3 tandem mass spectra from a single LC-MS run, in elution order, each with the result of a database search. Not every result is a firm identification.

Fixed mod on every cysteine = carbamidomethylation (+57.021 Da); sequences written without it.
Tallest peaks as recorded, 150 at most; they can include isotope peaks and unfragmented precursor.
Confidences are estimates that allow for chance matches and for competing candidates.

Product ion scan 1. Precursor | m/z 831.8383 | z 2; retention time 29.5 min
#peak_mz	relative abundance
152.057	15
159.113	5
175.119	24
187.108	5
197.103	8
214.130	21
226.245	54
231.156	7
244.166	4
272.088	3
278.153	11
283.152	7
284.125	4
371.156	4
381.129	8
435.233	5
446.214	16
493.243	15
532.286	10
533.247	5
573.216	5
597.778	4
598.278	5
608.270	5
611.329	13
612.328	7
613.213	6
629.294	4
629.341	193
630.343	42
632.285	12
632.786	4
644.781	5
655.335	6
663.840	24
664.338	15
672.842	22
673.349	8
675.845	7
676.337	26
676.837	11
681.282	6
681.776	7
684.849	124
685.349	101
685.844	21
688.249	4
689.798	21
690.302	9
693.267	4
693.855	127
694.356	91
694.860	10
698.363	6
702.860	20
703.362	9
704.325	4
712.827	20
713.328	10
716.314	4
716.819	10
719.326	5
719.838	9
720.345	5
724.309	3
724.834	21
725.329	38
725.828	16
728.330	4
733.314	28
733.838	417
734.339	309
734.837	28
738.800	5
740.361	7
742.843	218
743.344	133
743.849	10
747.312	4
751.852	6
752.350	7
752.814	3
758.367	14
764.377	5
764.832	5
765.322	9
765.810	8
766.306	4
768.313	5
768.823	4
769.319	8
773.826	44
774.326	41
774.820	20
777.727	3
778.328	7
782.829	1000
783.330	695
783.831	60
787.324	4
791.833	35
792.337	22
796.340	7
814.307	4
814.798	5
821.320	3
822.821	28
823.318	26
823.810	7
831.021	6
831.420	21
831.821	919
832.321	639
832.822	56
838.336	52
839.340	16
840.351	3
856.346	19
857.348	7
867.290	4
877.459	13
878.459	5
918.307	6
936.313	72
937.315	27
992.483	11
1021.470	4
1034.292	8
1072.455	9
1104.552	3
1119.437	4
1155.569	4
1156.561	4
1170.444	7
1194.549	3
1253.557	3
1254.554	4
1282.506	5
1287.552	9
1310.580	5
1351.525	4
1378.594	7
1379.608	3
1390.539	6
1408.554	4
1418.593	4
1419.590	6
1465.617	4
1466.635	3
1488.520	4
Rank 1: VSDS[Phospho]SDDLRDSQMK (confidence 50%); or VSDSS[Phospho]DDLRDSQMK (confidence 40%)
Fragment assignments (best match): 278.153 is y2 +MK, 493.243 is y4 +SQ, 608.270 is y5 +D, 764.377 is y6 +R, 877.459 is y7 +L, 992.483 is y8 +D, 1194.549 is y10 +SD, 597.778 is y10^2, 681.282 is y11^2 +S[Phospho], 738.800 is y12^2 +D, 187.108 is b2 +VS, 1170.444 is b10, 693.267 is b12^2 +SQ, 632.285 is y11-H3PO4^2, 1378.594 is y12-H3PO4, 689.798 is y12-H3PO4^2, 1465.617 is y13-H3PO4, 733.314 is y13-H3PO4^2, 284.125 is b3-H2O, 371.156 is b4-H3PO4, 573.216 is b6-H3PO4, 688.249 is b7-H3PO4, 1072.455 is b10-H3PO4, 1287.552 is b12-H3PO4, 1418.593 is b13-H3PO4, 159.113 is a2, 822.821 is p-H2O^2, 598.278 is y10^2+i, 632.786 is y11-H3PO4^2+i, 690.302 is y12-H3PO4^2+i, 823.318 is p-H2O^2+i, 878.459 is y7+i, 1379.608 is y12-H3PO4+i, 1419.590 is b13-H3PO4+i

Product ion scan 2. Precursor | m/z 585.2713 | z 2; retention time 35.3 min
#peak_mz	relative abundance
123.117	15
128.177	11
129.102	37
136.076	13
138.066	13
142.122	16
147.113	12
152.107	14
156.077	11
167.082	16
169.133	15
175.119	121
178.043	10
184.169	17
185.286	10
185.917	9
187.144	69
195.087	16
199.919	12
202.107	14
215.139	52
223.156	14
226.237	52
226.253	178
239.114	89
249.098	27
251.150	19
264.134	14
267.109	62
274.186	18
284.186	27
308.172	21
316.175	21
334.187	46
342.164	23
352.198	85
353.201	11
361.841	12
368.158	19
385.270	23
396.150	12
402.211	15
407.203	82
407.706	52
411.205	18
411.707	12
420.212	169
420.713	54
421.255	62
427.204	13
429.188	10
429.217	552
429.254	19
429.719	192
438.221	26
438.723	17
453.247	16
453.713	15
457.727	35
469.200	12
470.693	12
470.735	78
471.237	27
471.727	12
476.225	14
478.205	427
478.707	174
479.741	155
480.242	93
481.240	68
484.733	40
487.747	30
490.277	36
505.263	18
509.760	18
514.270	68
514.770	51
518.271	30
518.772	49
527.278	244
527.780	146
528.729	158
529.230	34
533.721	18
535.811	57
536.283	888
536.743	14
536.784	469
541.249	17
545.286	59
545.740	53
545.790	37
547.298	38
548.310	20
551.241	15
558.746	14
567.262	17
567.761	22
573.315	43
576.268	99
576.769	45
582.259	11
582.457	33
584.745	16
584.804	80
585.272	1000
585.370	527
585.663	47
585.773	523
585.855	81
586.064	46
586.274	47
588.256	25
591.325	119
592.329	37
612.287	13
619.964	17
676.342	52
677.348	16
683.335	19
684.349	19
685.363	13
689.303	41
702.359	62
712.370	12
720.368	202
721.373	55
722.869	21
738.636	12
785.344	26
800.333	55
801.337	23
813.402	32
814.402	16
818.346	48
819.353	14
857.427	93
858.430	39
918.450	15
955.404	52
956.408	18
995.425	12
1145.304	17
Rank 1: LTHETS[Phospho]FVR (confidence 99%)
Modified residues: phosphorylation on S6
Explained intensity: 63%
Fragment assignments: 175.119 is y1 +R, 274.186 is y2 +V, 421.255 is y3 +F, 588.256 is y4 +S[Phospho], 689.303 is y5 +T, 818.346 is y6 +E, 955.404 is y7 +H, 478.205 is y7^2, 528.729 is y8^2 +T, 215.139 is b2 +LT, 352.198 is b3 +H, 995.425 is b8, 490.277 is y4-H3PO4, 591.325 is y5-H3PO4, 720.368 is y6-H3PO4, 800.333 is y6-H2O, 857.427 is y7-H3PO4, 429.217 is y7-H3PO4^2, 469.200 is y7-H2O^2, 479.741 is y8-H3PO4^2, 334.187 is b3-H2O, 187.144 is a2, 536.283 is p-H3PO4^2, 576.268 is p-H2O^2, 585.272 is p^2, 239.114 is TH internal, 249.098 is HE-H2O internal, 267.109 is HE internal, 368.158 is THE internal, 353.201 is b3+i, 429.719 is y7-H3PO4^2+i, 478.707 is y7^2+i, 480.242 is y8-H3PO4^2+i, 529.230 is y8^2+i, 536.784 is p-H3PO4^2+i, 576.769 is p-H2O^2+i, 585.773 is p^2+i, 586.274 is p^2+2i, 592.329 is y5-H3PO4+i, 721.373 is y6-H3PO4+i, 801.337 is y6-H2O+i, 819.353 is y6+i, 858.430 is y7-H3PO4+i, 956.408 is y7+i

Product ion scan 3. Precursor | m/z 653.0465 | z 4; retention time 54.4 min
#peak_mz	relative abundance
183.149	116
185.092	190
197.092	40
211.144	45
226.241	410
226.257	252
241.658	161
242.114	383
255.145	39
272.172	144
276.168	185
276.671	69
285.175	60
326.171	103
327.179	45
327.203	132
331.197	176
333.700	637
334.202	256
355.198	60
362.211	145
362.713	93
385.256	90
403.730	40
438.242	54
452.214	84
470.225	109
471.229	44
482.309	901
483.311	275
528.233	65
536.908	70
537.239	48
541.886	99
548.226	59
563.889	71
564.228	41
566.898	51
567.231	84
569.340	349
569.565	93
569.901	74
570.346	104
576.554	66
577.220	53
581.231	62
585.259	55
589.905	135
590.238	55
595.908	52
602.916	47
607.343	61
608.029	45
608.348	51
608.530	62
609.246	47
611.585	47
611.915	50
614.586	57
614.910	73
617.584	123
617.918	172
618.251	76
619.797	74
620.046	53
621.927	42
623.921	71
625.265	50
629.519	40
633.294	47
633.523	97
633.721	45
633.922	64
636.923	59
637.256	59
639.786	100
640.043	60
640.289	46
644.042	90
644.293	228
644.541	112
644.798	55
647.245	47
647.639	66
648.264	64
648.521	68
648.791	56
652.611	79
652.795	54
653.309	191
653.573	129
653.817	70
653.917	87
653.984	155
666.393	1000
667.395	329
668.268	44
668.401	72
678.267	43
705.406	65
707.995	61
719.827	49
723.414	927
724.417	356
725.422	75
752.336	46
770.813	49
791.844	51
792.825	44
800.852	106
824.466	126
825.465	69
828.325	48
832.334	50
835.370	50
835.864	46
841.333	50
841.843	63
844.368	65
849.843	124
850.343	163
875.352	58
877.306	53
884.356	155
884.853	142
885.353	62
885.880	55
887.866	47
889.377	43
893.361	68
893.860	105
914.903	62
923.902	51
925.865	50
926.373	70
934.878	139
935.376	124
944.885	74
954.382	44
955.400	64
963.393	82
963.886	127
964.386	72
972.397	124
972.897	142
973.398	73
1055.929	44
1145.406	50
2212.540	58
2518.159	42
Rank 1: SGPLDYSS[Phospho]SHKGGSGSNSTGPSPLPR (confidence 25%); or SGPLDYSSS[Phospho]HKGGSGSNSTGPSPLPR (confidence 20%); or SGPLDYSSSHKGGS[Phospho]GSNSTGPSPLPR (confidence 20%); or SGPLDYS[Phospho]SSHKGGSGSNSTGPSPLPR (confidence 20%)
Fragment assignments (best match): 272.172 is y2 +PR, 385.256 is y3 +L, 482.309 is y4 +P, 241.658 is y4^2, 569.340 is y5 +S, 285.175 is y5^2, 666.393 is y6 +P, 333.700 is y6^2, 723.414 is y7 +G, 362.211 is y7^2, 824.466 is y8 +T, 752.336 is y22^3, 242.114 is b3 +SGP, 355.198 is b4 +L, 470.225 is b5 +D, 633.294 is b6 +Y, 792.825 is b16^2, 849.843 is b17^2 +N, 566.898 is b17^3, 893.361 is b18^2 +S, 595.908 is b18^3, 972.397 is b20^2 +TG, 255.145 is y2-NH3, 276.168 is y5-H2O^2, 705.406 is y7-H2O, 403.730 is y8-H2O^2, 452.214 is b5-H2O, 668.268 is b13-H2O^2, 800.852 is b17-H3PO4^2, 841.333 is b17-NH3^2, 844.368 is b18-H3PO4^2, 884.356 is b18-H2O^2, 934.878 is b19-H2O^2, 963.393 is b20-H2O^2, 963.886 is b20-NH3^2, 1055.929 is b22-NH3^2, 327.203 is a4, 648.791 is p-NH3^4, 183.149 is PL-CO internal, 185.092 is PS internal, 211.144 is PL internal, 326.171 is PLD internal, 276.671 is y5-H2O^2+i, 334.202 is y6^2+i, 362.713 is y7^2+i, 471.229 is b5+i, 483.311 is y4+i, 567.231 is b17^3+i, 570.346 is y5+i, 667.395 is y6+i, 668.401 is y6+2i, 724.417 is y7+i, 725.422 is y7+2i, 825.465 is y8+i, 850.343 is b17^2+i, 884.853 is b18-H2O^2+i, 885.353 is b18-H2O^2+2i, 893.860 is b18^2+i, 935.376 is b19-H2O^2+i, 964.386 is b20-NH3^2+i, 972.897 is b20^2+i, 973.398 is b20^2+2i

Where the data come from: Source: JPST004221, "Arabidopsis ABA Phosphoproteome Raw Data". The sample comes from Arabidopsis thaliana. Recorded for this sample: strain: Col-0; genotype: wild type; material: root; treatment: abscisic acid (ABA); dose: 50 µM; time: 0 min; extract: phosphopeptide enrichment (HAMMOC). The digest was prepared with trypsin. Recorded with HCD fragmentation (instrument: Q Exactive).